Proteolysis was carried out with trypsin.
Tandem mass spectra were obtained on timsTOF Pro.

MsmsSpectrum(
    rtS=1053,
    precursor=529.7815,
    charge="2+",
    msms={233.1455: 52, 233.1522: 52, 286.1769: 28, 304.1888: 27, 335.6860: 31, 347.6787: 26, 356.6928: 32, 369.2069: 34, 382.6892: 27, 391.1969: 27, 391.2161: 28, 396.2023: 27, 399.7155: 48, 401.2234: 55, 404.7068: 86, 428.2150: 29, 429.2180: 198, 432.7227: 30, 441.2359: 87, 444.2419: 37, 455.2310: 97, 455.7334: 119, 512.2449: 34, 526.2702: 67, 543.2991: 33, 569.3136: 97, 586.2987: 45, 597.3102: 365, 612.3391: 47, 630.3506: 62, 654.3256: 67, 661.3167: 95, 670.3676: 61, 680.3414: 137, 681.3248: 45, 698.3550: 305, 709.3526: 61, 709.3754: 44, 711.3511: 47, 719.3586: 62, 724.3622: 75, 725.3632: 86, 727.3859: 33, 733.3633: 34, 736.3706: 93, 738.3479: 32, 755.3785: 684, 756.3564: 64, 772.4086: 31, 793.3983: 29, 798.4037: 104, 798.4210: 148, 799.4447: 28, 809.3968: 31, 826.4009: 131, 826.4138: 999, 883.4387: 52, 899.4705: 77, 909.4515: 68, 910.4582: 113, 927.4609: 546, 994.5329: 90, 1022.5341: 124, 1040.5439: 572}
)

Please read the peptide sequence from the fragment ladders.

Precursor m/z 529.7815, charge 2+, neutral mass 1057.548 Da.

Stepping through the y ions from the C-terminus, beginning from water plus a proton (19.018):
y2 233.1522: +214.1344 = possibly L/I + T (order not shown)
y3 304.1888: +71.0366 = A
y ion 630.3506: +326.1618 = residues left unassigned
Remaining mass between the last y ion and MH+: 428.21 = residues left unassigned

From the N-terminus, the b series, with one proton (1.007) as its origin:
b ion 429.2180: +428.2107 = residues left unassigned
b ion 526.2702: +97.0522 = P
b ion 597.3102: +71.0400 = A
b ion 698.3550: +101.0448 = T
b ion 755.3785: +57.0235 = G
b ion 826.4138: +71.0353 = A
b ion 927.4609: +101.0471 = T
Remainder from the last b ion to MH+ minus water: 113.08 = L/I

Partial sequence: <gap 428.2107>PATGATL. Each L may be isoleucine.

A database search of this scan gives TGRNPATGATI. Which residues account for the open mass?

428.2107 = TGRN (calculated 428.213)
Total: 1057.552 Da calculated, 1057.548 Da from the precursor.

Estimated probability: 0.99
Peak annotations: 233.15 y2, 286.18 y3-18, 304.19 y3, 401.22 a4, 404.71 b9-18^2+, 429.22 b4, 444.24 y5-18, 455.23 b10-18^2+, 526.27 b5, 569.31 a6, 597.31 b6, 612.34 y7-18, 630.35 y7, 680.34 b7-18, 681.32 b7-17, 698.36 b7, 727.39 a8, 738.35 b8-17, 755.38 b8, 798.42 a9, 809.40 b9-17, 826.41 b9, 899.47 a10, 909.45 b10-18, 927.46 b10